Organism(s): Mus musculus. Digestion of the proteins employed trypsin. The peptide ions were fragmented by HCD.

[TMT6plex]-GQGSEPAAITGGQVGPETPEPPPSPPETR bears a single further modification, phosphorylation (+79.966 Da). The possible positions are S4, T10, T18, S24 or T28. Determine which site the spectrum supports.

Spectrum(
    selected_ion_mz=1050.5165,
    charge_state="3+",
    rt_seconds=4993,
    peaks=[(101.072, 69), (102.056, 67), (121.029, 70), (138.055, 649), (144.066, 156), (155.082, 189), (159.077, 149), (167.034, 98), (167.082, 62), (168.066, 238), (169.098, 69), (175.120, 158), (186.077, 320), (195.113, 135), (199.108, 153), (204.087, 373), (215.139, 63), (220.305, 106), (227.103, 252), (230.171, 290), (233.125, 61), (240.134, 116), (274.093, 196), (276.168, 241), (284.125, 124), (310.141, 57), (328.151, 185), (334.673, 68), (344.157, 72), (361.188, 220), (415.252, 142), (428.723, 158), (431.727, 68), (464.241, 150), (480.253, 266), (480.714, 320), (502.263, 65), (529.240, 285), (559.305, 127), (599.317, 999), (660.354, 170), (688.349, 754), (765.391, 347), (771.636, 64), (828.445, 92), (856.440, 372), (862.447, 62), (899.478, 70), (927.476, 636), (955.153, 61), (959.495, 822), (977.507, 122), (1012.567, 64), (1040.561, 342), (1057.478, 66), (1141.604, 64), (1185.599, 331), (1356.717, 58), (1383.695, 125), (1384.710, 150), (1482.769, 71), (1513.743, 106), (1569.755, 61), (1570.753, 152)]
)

The modification lies on S24, hence [TMT6plex]-GQGSEPAAITGGQVGPETPEPPPS[Phospho]PPETR. Placement on S24 fits y2 at 276.168, y4 at 502.263 and y5 at 599.317; placement on T28 does not. Supporting ion data: y8²⁺ at 480.714, y9²⁺ at 529.240 and y9 at 1057.478. Fit: S24, not T18. S24, not T10, is consistent with y8²⁺ at 480.714, y9²⁺ at 529.240 and b14 at 1482.769.

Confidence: very likely, 90%
Fragment matches: 599.32 = y5; 959.50 = y9-H3PO4; 688.35 = b5; 927.48 = b8; 856.44 = b7; 765.39 = y7-H3PO4; 1040.56 = b9; 1185.60 = y11-H3PO4; 480.71 = y8²⁺; 230.17 = cleaved tag; 529.24 = y9²⁺; 480.25 = y9-H3PO4²⁺; 227.10 = internal EP; 276.17 = y2; 155.08 = internal GP; 328.15 = internal PET; 660.35 = a5; 175.12 = y1; 199.11 = internal TP; 159.08 = internal TG; 415.25 = b2; 195.11 = internal PP; 559.31 = b4; 284.13 = internal GPE; 240.13 = internal PAA; 828.45 = a7; 344.16 = internal TGGQ; 1482.77 = b14; 899.48 = a8; 101.07 = imm Q; 169.10 = internal PA; 334.67 = y6-H3PO4²⁺; 431.73 = y8-H3PO4²⁺; 102.06 = imm E; 1057.48 = y9; 502.26 = y4; 1012.57 = a9; 1141.60 = b10; 215.14 = internal IT; 862.45 = y8-H3PO4; 1569.76 = y15-H3PO4; 310.14 = internal PET-H2O